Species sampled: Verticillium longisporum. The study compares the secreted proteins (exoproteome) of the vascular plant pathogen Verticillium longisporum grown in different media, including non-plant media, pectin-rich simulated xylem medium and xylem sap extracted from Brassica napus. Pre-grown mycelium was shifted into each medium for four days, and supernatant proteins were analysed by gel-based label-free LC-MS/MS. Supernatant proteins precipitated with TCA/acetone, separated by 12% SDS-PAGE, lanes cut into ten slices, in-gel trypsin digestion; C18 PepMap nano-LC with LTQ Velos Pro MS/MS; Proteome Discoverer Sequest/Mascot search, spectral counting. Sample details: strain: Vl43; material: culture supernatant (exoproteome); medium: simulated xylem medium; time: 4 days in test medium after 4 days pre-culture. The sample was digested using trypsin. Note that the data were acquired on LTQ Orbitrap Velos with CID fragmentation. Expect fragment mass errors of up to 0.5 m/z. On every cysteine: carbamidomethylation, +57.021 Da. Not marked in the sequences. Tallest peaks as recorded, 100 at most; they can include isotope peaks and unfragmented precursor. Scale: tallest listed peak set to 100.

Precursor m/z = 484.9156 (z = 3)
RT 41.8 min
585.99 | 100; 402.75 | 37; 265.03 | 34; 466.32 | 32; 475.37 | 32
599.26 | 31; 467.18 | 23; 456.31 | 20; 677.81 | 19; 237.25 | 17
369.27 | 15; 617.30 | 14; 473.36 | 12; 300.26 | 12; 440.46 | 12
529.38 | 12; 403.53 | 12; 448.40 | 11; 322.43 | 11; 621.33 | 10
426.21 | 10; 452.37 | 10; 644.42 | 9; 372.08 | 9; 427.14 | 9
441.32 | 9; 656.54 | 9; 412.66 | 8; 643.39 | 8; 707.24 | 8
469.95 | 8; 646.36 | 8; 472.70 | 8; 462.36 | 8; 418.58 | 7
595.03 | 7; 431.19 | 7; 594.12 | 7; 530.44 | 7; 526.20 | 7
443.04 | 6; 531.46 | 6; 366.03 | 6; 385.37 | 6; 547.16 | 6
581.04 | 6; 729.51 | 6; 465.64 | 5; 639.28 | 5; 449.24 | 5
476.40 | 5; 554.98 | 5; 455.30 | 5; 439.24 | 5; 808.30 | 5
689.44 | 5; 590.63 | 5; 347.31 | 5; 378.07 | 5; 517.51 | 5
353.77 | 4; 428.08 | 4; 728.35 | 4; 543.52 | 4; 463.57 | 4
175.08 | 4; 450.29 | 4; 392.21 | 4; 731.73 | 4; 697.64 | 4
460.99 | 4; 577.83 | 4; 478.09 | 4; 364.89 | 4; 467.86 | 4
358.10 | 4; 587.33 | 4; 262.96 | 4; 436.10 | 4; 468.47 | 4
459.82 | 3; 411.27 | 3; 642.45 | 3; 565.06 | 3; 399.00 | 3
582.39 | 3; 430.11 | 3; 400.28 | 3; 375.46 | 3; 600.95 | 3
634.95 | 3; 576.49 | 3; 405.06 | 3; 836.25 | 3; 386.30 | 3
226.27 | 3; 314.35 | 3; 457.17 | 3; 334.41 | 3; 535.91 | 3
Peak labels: y1 = 175.08, b2 = 265.03, b8++ = 475.37, y9-H2O++ = 529.38, y10-H2O++ = 585.99, y5-H2O = 599.26, y5 = 617.30, b6 = 707.24
Candidate peptides:
#1 TYLSELENTNIR: 99%
Calculated mass: 1451.7256 Da; Mass error: -0.4 ppm; Bond coverage: 5 of 11; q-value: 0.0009; Residues whose order the peaks leave open: T1-Y2, L3-L6, T9-I11